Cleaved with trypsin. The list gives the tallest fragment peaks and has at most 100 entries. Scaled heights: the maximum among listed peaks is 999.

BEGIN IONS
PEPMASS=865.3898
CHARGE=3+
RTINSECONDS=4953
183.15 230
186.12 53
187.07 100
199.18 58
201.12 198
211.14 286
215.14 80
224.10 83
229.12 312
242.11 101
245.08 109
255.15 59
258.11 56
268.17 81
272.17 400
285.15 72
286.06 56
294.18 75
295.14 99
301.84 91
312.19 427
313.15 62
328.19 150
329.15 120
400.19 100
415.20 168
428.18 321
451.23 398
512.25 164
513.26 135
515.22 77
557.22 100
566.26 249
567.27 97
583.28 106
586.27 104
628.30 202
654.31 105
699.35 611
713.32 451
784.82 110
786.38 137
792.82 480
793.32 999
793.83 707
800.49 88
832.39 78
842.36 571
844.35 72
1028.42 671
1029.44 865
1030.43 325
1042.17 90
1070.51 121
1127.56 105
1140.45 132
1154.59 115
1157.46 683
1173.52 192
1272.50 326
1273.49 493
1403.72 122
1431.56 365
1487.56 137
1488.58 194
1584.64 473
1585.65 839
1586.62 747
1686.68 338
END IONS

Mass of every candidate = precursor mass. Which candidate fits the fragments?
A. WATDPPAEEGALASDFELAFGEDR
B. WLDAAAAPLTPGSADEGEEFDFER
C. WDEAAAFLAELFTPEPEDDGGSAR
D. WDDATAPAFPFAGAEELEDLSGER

Answer: B (WLDAAAAPLTPGSADEGEEFDFER). Matching the b and y ions to the spectrum gives 0 for A, 13 for B, 0 for C and 0 for D.

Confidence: 90%
Fragment annotation: 451.23 (y3), 566.26 (y4), 713.32 (y5), 842.36 (y6), 1028.42 (y8), 1157.46 (y9), 1272.50 (y10), 1487.56 (y13), 1584.64 (y14), 792.82 (y14²⁺), 415.20 (b3), 628.30 (b6), 699.35 (b7), 1140.45 (y9-NH3), 272.17 (a2), 224.10 (PGS-H2O internal), 242.11 (PGS internal), 258.11 (DAA internal), 285.15 (AAAA internal), 329.15 (DAAA internal), 428.18 (PGSAD internal), 557.22 (PGSADE internal), 1488.58 (y13 isotope), 1585.65 (y14 isotope)